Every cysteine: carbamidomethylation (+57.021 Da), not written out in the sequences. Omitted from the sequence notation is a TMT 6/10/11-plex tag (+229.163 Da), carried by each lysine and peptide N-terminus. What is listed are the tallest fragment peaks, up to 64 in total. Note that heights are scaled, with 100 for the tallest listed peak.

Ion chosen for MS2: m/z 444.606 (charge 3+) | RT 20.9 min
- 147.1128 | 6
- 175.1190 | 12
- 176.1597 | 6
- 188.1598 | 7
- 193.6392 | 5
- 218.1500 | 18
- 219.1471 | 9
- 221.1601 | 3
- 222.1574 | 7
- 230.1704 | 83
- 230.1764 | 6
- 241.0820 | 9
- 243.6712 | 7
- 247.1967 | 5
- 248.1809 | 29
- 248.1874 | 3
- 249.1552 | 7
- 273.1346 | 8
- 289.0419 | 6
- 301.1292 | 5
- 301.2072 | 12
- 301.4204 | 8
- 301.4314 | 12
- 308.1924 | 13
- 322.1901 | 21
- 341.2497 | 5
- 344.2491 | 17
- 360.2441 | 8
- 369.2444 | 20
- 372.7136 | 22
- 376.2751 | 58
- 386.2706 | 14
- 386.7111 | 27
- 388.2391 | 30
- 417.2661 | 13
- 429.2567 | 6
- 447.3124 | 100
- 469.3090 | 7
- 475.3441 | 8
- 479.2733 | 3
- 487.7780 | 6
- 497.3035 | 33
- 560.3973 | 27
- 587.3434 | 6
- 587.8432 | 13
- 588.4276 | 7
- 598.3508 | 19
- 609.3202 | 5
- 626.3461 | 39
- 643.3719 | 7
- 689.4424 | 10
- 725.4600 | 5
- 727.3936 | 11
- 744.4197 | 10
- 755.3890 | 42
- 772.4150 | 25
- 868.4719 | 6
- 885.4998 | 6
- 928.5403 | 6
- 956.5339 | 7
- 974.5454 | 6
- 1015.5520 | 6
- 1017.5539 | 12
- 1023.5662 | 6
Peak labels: 376.2751 y1+, 447.3124 y2+, 560.3973 y3+, 689.4424 y4+, 386.2706 b1+, 193.6392 b1++, 643.3719 b3+, 322.1901 b3++, 772.4150 b4+, 386.7111 b4++, 885.4998 b5+, 956.5339 b6+, 497.3035 b2-NH3+, 249.1552 b2-NH3++, 626.3461 b3-NH3+, 755.3890 b4-NH3+, 868.4719 b5-NH3+, 744.4197 a4+, 928.5403 a6+, 230.1704 cleaved tag
Interpretation: RQEQ(deam)IAK (confident, 98%)
Formula: C52[13C]8H104N14[15N]2O17; Cleavages seen: 5 of 6; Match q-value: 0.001; Precursor neutral mass: 1330.796 Da; Stretches of unproven order: Q2-E3

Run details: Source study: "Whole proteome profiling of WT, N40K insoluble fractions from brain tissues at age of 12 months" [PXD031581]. The sample derives from Mus musculus. Experimental condition: run type: fraction series; material: hippocampus; time: 12 months of age; extract: RIPA-insoluble fraction (8 M urea, 2% SDS); tmt mix: wild type and N40K transgenic; fraction: 32. Proteins were cut into peptides with trypsin. Acquisition: HCD on Q Exactive HF.